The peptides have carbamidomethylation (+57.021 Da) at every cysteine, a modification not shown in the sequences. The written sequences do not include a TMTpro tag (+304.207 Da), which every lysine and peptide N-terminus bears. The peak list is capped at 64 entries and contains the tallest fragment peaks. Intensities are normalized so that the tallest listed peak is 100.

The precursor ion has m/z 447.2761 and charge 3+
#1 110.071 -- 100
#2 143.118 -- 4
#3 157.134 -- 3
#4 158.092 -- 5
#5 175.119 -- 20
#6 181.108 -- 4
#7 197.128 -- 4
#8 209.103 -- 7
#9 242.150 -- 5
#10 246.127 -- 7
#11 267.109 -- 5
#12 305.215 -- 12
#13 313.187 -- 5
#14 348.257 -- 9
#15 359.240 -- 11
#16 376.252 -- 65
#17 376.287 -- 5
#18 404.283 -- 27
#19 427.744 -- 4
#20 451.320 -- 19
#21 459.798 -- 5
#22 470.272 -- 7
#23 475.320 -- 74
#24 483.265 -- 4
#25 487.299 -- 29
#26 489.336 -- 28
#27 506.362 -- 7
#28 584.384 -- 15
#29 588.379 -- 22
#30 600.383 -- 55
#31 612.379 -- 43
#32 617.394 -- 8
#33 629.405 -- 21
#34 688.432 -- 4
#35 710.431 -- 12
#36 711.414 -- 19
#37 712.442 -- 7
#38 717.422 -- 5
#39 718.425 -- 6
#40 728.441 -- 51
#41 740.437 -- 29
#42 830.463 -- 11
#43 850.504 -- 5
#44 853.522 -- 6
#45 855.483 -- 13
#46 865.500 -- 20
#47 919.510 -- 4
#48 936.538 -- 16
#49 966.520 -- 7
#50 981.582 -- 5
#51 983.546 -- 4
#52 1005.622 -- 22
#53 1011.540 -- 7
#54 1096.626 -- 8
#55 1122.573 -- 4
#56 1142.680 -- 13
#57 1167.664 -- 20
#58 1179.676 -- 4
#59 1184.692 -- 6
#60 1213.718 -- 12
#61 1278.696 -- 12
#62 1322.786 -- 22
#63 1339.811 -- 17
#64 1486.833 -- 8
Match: VAHQLQALR
Confidence in the match: near certain
Chemical formula: C53[13C]7H103N17[15N]2O15 | Intensity explained: 59% | Bond coverage: 7 of 8 | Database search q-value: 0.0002 | Protein match: Chromogranin-A (Chga, P10354) | Protein positions: 456-464 | Measured neutral mass: 1338.806 Da
Peak identities: 110.071 = H immonium, 158.092 = y1-17, 175.119 = y1, 181.108 = internal AH-28, 209.103 = internal AH, 242.150 = internal QL, 305.215 = intact tag, 313.187 = internal LQA, 359.240 = y3, 376.287 = a1, 404.283 = b1, 470.272 = y4-17, 475.320 = b2, 487.299 = y4, 584.384 = a3, 600.383 = y5, 612.379 = b3, 711.414 = y6-17, 712.442 = a4, 728.441 = y6, 740.437 = b4, 853.522 = b5, 865.500 = y7, 919.510 = y8-17, 936.538 = y8, 981.582 = b6, 1339.811 = precursor

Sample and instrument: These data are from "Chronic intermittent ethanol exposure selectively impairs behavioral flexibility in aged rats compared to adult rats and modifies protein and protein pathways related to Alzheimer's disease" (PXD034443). Taxon: Rattus norvegicus. The sample: material: hippocampus; time: young adult (8 weeks old at start); tmt mix: ethanol gavage and water gavage rats; fraction: 8. Protein cleavage by trypsin. The instrument was Q Exactive HF.